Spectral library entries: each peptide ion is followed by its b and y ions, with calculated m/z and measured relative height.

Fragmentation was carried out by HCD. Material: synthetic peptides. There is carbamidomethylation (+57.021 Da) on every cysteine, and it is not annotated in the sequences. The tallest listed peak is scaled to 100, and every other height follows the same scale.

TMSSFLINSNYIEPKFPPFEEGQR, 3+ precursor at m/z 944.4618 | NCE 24
```text
• [175.119, 3] "y1"
• [233.095, 34] "b2"
• [320.127, 10] "b3"
• [360.199, 3] "y3"
• [407.159, 5] "b4"
• [480.233, 11] "y8^2+"
• [554.228, 8] "b5"
• [617.814, 2] "y10^2+"
• [666.341, 25] "y11^2+"
• [667.312, 18] "b6"
• [730.862, 9] "y12^2+"
• [780.396, 6] "b7"
• [787.404, 6] "y13^2+"
• [862.405, 6] "y7"
• [868.936, 3] "y14^2+"
• [894.439, 3] "b8"
• [925.957, 5] "y15^2+"
• [959.458, 36] "y8"
• [969.473, 25] "y16^2+"
• [981.471, 2] "b9"
• [1026.495, 100] "y17^2+"
• [1083.037, 98] "y18^2+"
• [1095.514, 2] "b10"
• [1106.526, 7] "y9"
• [1107.551, 3] "b19^2+"
• [1139.579, 60] "y19^2+"
• [1213.113, 26] "y20^2+"
• [1256.629, 19] "y21^2+"
• [1300.145, 64] "y22^2+"
• [1331.674, 16] "y11"
• [1371.661, 2] "b12"
• [1460.717, 4] "y12"
```

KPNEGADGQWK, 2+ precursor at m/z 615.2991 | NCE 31
```text
• [147.113, 54] "y1"
• [226.155, 39] "b2"
• [333.192, 66] "y2"
• [469.241, 8] "b4"
• [518.272, 63] "y4"
• [551.252, 92] "y10^2+"
• [597.299, 19] "b6"
• [633.299, 12] "y5"
• [704.336, 15] "y6"
• [712.326, 51] "b7"
• [761.358, 39] "y7"
• [769.348, 15] "b8"
• [890.400, 39] "y8"
• [897.406, 93] "b9"
• [1004.443, 68] "y9"
• [1083.485, 34] "b10"
• [1101.496, 100] "y10"
```

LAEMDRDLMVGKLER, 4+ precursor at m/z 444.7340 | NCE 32
```text
• [175.119, 21] "y1"
• [185.128, 20] "b2"
• [273.174, 5] "y4^2+"
• [301.685, 18] "y5^2+"
• [304.162, 9] "y2"
• [314.171, 4] "b3"
• [351.219, 12] "y6^2+"
• [406.233, 2] "y10^3+"
• [416.187, 4] "b7^2+"
• [416.739, 4] "y7^2+"
• [417.246, 34] "y3"
• [473.281, 4] "y8^2+"
• [488.255, 8] "y12^3+"
• [531.269, 19] "y13^3+"
• [545.341, 15] "y4"
• [554.948, 38] "y14^3+"
• [602.362, 100] "y5"
• [608.845, 5] "y10^2+"
• [666.359, 11] "y11^2+"
• [680.342, 1] "b12^2+"
• [701.430, 44] "y6"
• [731.879, 35] "y12^2+"
• [796.400, 15] "y13^2+"
• [831.367, 28] "b7"
• [944.451, 1] "b8"
```

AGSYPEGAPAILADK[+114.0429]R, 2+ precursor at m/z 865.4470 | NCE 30
```text
• [129.066, 1] "b2"
• [175.119, 2] "y1"
• [216.098, 10] "b3"
• [379.161, 2] "b4"
• [417.257, 27] "y2"
• [476.214, 1] "b5"
• [499.293, 4] "y8^2+"
• [532.284, 3] "y3"
• [603.321, 9] "y4"
• [605.257, 1] "b6"
• [676.370, 41] "y12^2+"
• [716.405, 14] "y5"
• [733.315, 5] "b8"
• [757.902, 6] "y13^2+"
• [829.489, 7] "y6"
• [900.526, 3] "y7"
• [997.579, 100] "y8"
• [1068.616, 8] "y9"
• [1125.637, 21] "y10"
• [1254.680, 10] "y11"
• [1351.733, 44] "y12"
```

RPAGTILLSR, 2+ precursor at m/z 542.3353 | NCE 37
```text
• [175.119, 60] "y1"
• [464.285, 20] "y9^2+"
• [483.267, 7] "b5"
• [488.319, 7] "y4"
• [596.352, 33] "b6"
• [709.436, 47] "b7"
• [759.472, 20] "y7"
• [822.520, 20] "b8"
• [830.509, 27] "y8"
• [909.552, 20] "b9"
• [927.562, 100] "y9"
```

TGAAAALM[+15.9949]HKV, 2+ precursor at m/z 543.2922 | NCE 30
```text
• [159.076, 58] "b2"
• [230.114, 100] "b3"
• [246.181, 17] "y2"
• [301.151, 42] "b4"
• [357.702, 8] "y6^2+"
• [372.188, 28] "b5"
• [383.240, 17] "y3"
• [393.221, 17] "y7^2+"
• [428.739, 34] "y8^2+"
• [443.225, 14] "b6"
• [464.258, 33] "y9^2+"
• [484.753, 11] "b10^2+"
• [492.768, 22] "y10^2+"
• [530.276, 22] "y4"
• [643.360, 28] "y5"
• [714.397, 59] "y6"
• [785.434, 73] "y7"
• [856.471, 49] "y8"
• [927.508, 12] "y9"
```